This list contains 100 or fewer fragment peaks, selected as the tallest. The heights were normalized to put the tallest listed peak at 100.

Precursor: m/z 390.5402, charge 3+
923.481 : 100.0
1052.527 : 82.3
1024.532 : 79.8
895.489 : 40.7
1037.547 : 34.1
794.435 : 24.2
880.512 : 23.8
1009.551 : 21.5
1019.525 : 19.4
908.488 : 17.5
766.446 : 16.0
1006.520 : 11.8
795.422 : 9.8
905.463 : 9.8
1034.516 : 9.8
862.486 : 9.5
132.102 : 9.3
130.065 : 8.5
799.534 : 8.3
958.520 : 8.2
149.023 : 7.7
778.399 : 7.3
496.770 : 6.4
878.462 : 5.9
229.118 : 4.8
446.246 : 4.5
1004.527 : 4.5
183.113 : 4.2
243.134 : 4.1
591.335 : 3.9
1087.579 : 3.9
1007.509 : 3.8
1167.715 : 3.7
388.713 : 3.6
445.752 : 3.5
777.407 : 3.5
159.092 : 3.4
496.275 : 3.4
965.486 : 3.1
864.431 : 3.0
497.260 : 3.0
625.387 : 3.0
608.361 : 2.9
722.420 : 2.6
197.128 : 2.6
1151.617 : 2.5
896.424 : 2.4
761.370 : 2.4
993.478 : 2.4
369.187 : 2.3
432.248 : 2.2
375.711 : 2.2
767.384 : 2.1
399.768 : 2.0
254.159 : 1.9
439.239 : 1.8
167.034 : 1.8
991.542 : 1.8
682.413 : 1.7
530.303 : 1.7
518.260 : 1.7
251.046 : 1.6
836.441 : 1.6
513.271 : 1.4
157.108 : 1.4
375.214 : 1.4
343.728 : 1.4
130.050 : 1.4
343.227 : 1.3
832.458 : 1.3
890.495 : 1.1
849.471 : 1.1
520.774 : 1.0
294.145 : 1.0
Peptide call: RPRPTWEEV 95%
PTMs: none; Monoisotopic mass: 1168.5989 Da; Matched intensity: 56%; Observed mass: 1168.599 Da
Assignments: 254.159 (b2), 608.361 (b5), 794.435 (b6), 923.481 (b7), 1052.527 (b8), 229.118 (y2-H2O), 591.335 (b5-NH3), 777.407 (b6-NH3), 388.713 (b6-H2O²⁺), 905.463 (b7-H2O), 1034.516 (b8-H2O), 518.260 (b8-NH3²⁺), 766.446 (a6), 895.489 (a7), 1024.532 (a8), 767.384 (int PRPTWE), 159.092 (imm. W)

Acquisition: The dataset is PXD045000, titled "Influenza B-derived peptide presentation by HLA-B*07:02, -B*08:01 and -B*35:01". The sample material stems from Homo sapiens. Sample conditions: strain: C1R.B*07:02; material: B-lymphoblastoid cells; genotype: transfected with HLA-B*07:02; treatment: uninfected; extract: HLA class I peptides immunopurified with W6/32 antibody; fraction: pool 5. Take into account that no protease digestion was applied to these peptides. The spectra were recorded on Q Exactive.